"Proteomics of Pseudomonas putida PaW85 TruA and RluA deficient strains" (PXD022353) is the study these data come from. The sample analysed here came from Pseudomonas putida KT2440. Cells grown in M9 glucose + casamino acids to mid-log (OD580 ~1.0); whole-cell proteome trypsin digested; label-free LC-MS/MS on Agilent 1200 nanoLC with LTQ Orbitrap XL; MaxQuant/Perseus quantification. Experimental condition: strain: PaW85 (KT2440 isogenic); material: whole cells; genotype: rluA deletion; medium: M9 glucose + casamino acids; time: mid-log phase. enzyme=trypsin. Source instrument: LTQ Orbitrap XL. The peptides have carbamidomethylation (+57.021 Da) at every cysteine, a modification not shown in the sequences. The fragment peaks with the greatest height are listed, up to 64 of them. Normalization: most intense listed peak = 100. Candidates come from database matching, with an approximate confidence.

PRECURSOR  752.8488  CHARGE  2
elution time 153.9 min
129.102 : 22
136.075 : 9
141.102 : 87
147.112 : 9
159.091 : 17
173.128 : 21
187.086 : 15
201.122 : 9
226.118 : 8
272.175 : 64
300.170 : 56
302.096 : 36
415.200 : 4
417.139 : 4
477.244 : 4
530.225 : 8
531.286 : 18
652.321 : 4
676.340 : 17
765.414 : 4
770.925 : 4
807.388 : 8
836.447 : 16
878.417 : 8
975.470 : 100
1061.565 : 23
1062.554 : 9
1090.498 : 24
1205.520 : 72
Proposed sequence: LWDDPAMAQAMGAK
Match confidence: confident, 99%
Runners-up: n/a
Modified residues: none | Chemical formula: C65H101N17O20S2 | Calculated monoisotopic mass: 1503.6850 Da | Backbone bonds with an ion: 8 of 13 | Protein match: Glycosyl transferase (wbpZ, Q88LX5) | Taxon: Pseudomonas putida
Identified fragments:
129.102,y1-H2O
147.112,y1
159.091,imm W
201.122,y2-NH3
272.175,a2
300.170,b2
415.200,b3
417.139,internal-WDD
477.244,y5
530.225,b4
676.340,y7
807.388,y8
878.417,y9
975.470,y10
1090.498,y11
1205.520,y12